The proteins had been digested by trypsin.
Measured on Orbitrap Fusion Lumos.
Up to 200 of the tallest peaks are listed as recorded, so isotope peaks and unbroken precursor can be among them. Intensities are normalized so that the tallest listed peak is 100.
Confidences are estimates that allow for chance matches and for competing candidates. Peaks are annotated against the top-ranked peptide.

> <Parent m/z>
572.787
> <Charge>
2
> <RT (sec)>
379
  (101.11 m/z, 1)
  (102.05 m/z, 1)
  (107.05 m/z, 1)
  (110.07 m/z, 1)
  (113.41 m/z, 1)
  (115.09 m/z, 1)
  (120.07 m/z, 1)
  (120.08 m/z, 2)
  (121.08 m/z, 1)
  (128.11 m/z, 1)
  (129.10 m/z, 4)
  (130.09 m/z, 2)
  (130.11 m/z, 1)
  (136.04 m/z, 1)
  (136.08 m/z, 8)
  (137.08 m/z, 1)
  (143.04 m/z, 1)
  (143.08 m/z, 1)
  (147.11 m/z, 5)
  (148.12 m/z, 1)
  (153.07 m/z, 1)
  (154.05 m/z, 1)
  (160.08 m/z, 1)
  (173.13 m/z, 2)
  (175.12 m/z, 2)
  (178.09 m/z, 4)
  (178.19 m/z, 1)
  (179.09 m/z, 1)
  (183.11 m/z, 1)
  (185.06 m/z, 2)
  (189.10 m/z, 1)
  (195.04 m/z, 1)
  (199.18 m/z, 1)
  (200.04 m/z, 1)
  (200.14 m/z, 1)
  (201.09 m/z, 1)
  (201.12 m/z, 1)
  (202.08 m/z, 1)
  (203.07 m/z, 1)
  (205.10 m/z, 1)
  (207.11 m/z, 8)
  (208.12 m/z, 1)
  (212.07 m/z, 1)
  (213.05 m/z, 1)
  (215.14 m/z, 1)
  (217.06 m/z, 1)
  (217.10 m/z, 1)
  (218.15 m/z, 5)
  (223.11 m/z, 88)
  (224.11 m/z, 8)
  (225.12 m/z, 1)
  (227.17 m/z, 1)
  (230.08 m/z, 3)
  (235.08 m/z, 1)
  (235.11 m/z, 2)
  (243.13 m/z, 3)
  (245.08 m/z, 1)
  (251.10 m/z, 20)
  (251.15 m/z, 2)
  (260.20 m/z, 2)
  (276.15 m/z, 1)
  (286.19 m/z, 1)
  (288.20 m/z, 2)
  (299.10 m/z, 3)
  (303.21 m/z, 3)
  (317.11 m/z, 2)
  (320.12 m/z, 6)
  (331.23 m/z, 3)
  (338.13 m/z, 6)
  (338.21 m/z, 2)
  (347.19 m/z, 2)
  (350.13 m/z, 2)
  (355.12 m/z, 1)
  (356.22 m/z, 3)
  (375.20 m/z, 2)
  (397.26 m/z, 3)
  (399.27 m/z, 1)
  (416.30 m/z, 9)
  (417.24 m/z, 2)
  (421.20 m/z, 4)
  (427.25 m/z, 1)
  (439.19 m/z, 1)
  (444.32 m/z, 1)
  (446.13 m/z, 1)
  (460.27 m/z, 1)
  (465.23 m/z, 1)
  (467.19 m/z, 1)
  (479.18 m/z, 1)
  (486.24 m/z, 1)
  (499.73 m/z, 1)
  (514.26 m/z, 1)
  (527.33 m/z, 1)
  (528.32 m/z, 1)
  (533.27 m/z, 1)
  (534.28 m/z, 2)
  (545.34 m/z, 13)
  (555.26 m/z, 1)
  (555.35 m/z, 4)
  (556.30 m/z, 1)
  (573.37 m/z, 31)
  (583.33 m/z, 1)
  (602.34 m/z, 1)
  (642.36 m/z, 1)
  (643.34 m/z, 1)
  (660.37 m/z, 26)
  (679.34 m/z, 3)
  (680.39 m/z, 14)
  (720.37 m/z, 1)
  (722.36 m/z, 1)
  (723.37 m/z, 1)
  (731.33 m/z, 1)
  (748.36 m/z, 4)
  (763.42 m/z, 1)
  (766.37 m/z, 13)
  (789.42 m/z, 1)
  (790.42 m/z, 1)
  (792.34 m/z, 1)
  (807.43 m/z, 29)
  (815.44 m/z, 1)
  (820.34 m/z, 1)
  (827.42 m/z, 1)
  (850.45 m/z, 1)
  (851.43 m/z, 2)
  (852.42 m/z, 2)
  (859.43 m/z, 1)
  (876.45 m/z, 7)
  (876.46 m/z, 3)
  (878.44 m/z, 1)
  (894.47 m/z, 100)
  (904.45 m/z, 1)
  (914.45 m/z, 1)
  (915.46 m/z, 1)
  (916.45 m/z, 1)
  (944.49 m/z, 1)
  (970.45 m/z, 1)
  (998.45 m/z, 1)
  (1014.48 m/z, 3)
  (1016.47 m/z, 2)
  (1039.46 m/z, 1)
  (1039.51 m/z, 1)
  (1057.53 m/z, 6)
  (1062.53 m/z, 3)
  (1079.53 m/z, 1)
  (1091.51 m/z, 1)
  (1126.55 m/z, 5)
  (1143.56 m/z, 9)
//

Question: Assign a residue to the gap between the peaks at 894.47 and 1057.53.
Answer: A residue mass of 163.06, that of tyrosine (Y), matches the observed gap of 163.06.

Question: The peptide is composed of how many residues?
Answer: 9 amino acid residues.

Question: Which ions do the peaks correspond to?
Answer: y1 at 147.11, y2 at 303.21, y3 at 416.30, y4 at 545.34, y5 at 660.37, y6 at 807.43, y7 at 894.47, y8 at 1057.53, b2 at 251.10, b3 at 338.13, b8 at 998.45, b8++ at 499.73, y1-H2O at 129.10, y1-NH3 at 130.09, y2-NH3 at 286.19, y4-H2O at 527.33, y5-H2O at 642.36, y5-NH3 at 643.34, y6-H2O at 789.42, y7-H2O at 876.46, y8-H2O at 1039.51, b3-H2O at 320.12, b4-H2O at 467.19, a2 at 223.11, int SF-CO at 207.11, int EI-CO at 215.14, int SF-H2O at 217.10, int EI-H2O at 225.12, int SF at 235.11, int EI at 243.13, int DE at 245.08, int SFD at 350.13, int SFDE at 479.18, int DEIR at 514.26, K immonium at 101.11, E immonium at 102.05, F immonium at 120.08, Y immonium at 136.08, F immonium 13C at 121.08, y1-H2O 13C at 130.11, Y immonium 13C at 137.08, y1 13C at 148.12, int SF-CO 13C at 208.12, a2 13C at 224.11

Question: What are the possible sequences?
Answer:
* SYSFDEIRK (0.99)